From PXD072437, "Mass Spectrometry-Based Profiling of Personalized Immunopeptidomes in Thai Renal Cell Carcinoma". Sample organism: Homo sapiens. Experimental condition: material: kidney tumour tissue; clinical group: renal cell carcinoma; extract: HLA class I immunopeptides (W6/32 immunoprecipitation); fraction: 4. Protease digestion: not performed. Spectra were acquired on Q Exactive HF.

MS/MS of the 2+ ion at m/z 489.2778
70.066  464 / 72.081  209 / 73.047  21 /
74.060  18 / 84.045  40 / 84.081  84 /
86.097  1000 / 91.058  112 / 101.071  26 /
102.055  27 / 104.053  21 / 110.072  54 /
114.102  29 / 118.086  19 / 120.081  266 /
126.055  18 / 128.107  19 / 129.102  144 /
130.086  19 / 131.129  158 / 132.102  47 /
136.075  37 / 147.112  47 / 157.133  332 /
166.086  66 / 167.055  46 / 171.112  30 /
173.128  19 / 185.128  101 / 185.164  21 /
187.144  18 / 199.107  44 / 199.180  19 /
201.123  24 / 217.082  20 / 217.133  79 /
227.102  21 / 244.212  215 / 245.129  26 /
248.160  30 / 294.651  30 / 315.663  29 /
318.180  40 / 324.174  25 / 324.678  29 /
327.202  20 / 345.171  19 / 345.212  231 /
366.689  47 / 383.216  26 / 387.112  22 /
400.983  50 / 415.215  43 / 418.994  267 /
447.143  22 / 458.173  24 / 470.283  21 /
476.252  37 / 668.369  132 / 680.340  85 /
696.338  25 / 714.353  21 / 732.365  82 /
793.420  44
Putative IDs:
- AIIGFMPTK (prob. 99%)
Modifications: none | Molecular formula: C46H76N10O11S | Share of listed intensity explained: 57% | Bonds covered: 6 of 8 | From protein: Ubiquitin-conjugating enzyme E2 J1 (UBE2J1, Q9Y385) | Position in protein: 114-122 | Neutral mass: 976.541 Da
Fragment annotation: {"imm P": 70.066, "imm T": 74.060, "imm K-NH3": 84.081, "imm L/I": 86.097, "imm M": 104.053, "imm F": 120.081, "y_1-H2O": 129.102, "y_1-NH3": 130.086, "y_1": 147.112, "a_2": 157.133, "internal IG": 171.112, "b_2": 185.128, "internal PT": 199.107, "y_2": 248.160, "internal IGF": 318.180, "y_3-H2O": 327.202, "y_3": 345.212, "y_4": 476.252, "y_6": 680.340, "y_7": 793.420}